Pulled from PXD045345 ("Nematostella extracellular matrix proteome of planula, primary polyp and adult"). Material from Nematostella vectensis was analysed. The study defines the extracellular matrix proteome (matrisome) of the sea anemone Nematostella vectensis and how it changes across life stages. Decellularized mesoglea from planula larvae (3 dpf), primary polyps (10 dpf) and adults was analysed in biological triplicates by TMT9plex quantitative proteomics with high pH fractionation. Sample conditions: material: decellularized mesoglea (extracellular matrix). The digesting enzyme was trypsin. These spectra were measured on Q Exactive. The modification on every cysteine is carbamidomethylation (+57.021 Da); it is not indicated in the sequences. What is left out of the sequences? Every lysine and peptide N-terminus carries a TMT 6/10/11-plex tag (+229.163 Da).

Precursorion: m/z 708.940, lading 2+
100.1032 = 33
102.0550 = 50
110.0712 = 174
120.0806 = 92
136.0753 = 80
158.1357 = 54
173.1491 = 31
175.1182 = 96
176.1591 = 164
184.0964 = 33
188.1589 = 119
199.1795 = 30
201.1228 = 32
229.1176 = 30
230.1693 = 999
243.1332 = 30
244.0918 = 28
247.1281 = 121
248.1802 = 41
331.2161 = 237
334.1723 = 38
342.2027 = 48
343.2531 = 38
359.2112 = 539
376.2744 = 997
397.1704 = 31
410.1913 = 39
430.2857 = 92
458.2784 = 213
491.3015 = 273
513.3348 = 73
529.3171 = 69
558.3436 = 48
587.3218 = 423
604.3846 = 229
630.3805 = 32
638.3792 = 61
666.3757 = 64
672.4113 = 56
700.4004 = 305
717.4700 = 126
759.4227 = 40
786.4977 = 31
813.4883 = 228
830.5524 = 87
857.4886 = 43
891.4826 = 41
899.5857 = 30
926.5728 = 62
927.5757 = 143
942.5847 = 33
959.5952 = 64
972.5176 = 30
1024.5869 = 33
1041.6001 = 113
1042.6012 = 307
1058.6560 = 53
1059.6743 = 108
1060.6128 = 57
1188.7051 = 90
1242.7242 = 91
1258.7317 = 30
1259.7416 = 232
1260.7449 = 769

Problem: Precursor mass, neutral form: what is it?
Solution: With 1.00728 as the proton mass, (m/z − 1.00728) × 2 = 1415.865 Da.

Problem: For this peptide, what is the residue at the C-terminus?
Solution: K = lysine.

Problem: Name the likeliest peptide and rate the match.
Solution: EVELLIDK
Posterior probability: 99%

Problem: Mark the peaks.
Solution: whole tag (230.1693) | y1 (376.2744) | b1 (359.2112) | b3 (587.3218) | b4 (700.4004) | y2 (491.3015) | a1 (331.2161) | y3 (604.3846) | b5 (813.4883) | b2 (458.2784) | y4 (717.4700) | b7 (1041.6001) | a2 (430.2857) | y5 (830.5524) | y6 (959.5952) | b6 (926.5728) | a4 (672.4113) | y7 (1058.6560) | immonium E (102.0550) | internal VEL (342.2027) | internal VE-CO (201.1228) | internal VE (229.1176) | internal EL (243.1332)

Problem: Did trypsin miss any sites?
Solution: Count: 0.

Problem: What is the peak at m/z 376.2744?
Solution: m/z 376.2744 = y1; the last residue (K), charge 1+.